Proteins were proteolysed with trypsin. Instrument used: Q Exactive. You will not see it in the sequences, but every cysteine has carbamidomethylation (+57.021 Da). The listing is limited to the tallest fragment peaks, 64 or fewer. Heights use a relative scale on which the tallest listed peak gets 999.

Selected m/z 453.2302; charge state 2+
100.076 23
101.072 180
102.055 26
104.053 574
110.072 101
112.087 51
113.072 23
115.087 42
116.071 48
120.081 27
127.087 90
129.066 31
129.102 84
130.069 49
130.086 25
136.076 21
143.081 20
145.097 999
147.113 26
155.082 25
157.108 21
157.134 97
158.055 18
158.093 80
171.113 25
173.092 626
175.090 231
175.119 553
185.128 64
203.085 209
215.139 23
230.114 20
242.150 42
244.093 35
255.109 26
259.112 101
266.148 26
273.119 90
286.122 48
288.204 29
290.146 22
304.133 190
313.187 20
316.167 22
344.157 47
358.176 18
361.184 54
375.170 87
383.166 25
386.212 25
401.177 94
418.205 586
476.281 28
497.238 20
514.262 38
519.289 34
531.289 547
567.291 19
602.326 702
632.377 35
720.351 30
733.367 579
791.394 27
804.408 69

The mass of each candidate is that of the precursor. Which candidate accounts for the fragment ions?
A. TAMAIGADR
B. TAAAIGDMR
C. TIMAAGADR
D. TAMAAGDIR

Answer: A

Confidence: very strong
Assigned peaks:
- 101.072: int(GA-CO)
- 104.053: imm(M)
- 112.087: imm(R-NH3)
- 129.066: int(GA)
- 145.097: a2
- 155.082: b2-H2O
- 157.108: y1-H2O
- 157.134: int(AI-CO)
- 158.093: y1-NH3
- 171.113: int(IG)
- 173.092: b2
- 175.090: int(AM-CO)
- 175.119: y1
- 185.128: int(AI)
- 203.085: int(AM)
- 242.150: int(AIG)
- 244.093: int(GAD)
- 266.148: y5++
- 273.119: y2-NH3
- 286.122: b3-H2O
- 290.146: y2
- 304.133: b3
- 313.187: int(AIGA)
- 316.167: int(MAI)
- 344.157: y3-NH3
- 361.184: y3
- 375.170: b4
- 401.177: y4-NH3
- 418.205: y4
- 514.262: y5-NH3
- 531.289: y5
- 602.326: y6
- 733.367: y7
- 804.408: y8